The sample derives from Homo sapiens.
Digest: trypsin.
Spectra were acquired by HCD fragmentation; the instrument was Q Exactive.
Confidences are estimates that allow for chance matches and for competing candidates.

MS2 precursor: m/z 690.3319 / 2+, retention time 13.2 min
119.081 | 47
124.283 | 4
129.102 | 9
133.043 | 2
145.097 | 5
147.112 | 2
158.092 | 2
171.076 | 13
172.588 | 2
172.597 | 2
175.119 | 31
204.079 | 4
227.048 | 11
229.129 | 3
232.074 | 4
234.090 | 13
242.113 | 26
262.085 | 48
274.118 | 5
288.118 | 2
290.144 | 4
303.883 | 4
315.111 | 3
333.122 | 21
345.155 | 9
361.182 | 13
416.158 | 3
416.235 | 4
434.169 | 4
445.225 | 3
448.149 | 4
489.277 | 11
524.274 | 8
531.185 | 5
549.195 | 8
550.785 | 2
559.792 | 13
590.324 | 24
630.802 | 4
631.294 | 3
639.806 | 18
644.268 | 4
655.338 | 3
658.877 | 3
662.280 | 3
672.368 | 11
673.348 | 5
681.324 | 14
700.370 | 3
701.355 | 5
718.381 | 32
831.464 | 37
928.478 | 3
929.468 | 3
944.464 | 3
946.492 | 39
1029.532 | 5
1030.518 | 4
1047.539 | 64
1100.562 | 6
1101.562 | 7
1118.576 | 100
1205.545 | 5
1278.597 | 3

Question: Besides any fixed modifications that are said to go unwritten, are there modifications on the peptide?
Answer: Yes, the peptide is modified: carbamidomethylation on C2.

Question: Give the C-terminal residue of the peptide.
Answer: That is arginine (R).

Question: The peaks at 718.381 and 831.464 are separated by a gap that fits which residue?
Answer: The match is leucine or isoleucine (L/I): gap 113.083, residue mass 113.084.

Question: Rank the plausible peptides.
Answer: TC[Carbamidomethyl]ATDLQTKADR
Match probability: 0.99

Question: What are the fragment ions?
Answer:
1118.58: y10
1047.54: y9
262.09: b2
946.49: y8
831.46: y7
718.38: y6
175.12: y1
590.32: y5
333.12: b3
639.81: y11^2+
681.32: precursor-H2O^2+
361.18: y3
234.09: a2
559.79: y10^2+
489.28: y4
524.27: y9^2+
549.20: b5
1101.56: y10-H2O isotope
1100.56: y10-H2O
1029.53: y9-H2O
1205.55: b11
531.19: b5-H2O
701.36: y6-NH3
1030.52: y9-NH3
290.14: y2
630.80: y11-H2O^2+
448.15: C[Carbamidomethyl]ATD internal
644.27: b6-H2O
416.24: y7^2+
204.08: C[Carbamidomethyl]A-CO internal
232.07: C[Carbamidomethyl]A internal
434.17: b4
416.16: b4-H2O
315.11: b3-H2O
631.29: y11-NH3^2+
700.37: y6-H2O
662.28: b6
928.48: y8-H2O
929.47: y8-NH3
1278.60: y11
133.04: imm(C(cam))
550.79: y10-H2O^2+
288.12: ATD internal
158.09: y1-NH3

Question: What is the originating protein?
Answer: 3'(2'),5'-bisphosphate nucleotidase 1 (BPNT1, O95861), residues 41 to 52.